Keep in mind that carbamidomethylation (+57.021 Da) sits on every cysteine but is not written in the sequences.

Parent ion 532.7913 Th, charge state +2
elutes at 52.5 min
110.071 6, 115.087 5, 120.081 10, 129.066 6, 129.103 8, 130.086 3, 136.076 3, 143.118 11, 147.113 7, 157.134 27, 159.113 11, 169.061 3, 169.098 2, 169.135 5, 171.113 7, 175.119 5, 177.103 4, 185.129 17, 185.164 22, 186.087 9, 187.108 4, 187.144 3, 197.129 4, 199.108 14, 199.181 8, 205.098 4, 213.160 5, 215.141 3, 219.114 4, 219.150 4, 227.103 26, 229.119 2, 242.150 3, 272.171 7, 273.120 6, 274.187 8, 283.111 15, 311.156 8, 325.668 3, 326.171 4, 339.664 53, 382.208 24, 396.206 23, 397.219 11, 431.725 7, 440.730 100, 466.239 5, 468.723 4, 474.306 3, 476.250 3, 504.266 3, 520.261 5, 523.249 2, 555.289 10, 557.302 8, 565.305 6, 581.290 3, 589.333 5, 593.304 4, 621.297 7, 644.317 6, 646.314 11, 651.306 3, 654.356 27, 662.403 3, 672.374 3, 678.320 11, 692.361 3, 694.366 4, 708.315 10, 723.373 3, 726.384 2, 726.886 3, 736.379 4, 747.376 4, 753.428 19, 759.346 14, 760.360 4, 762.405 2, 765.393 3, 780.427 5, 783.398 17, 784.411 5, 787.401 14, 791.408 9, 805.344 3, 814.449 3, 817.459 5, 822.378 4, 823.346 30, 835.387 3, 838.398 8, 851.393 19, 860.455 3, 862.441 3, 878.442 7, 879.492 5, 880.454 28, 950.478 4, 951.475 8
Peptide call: IAPEVSAHGIA
Confidence in the match: 99%
Other possibilities: none found
Modifications: none
Elemental formula: C47H77N13O15
Calculated monoisotopic mass: 1063.5662 Da
Error: +1.7 ppm
Share of listed intensity explained: 32%
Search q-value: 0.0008
Observed mass: 1063.568 Da
Residues the ladder does not order: S6-A7, H8-G9, I10-A11
Peak assignments:
  110.07 H immonium
  157.13 a2
  185.13 b2
  242.15 y3-H2O
  326.17 PEV internal
  397.22 y4
  431.73 b9++
  440.73 y9++
  476.25 y10++
  555.29 y6
  621.30 PEVSAH internal
  654.36 y7
  765.39 y8-H2O
  783.40 y8
  787.40 b8-H2O
  862.44 b9
  880.45 y9

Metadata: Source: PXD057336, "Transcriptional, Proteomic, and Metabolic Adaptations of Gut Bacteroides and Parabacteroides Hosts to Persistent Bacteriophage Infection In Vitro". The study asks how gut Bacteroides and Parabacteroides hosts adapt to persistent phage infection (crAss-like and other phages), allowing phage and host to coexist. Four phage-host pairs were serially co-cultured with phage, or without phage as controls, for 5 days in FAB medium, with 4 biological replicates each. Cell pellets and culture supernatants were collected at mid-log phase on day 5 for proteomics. Digested with trypsin. Note that the data were acquired on Orbitrap Exploris 480 with HCD fragmentation.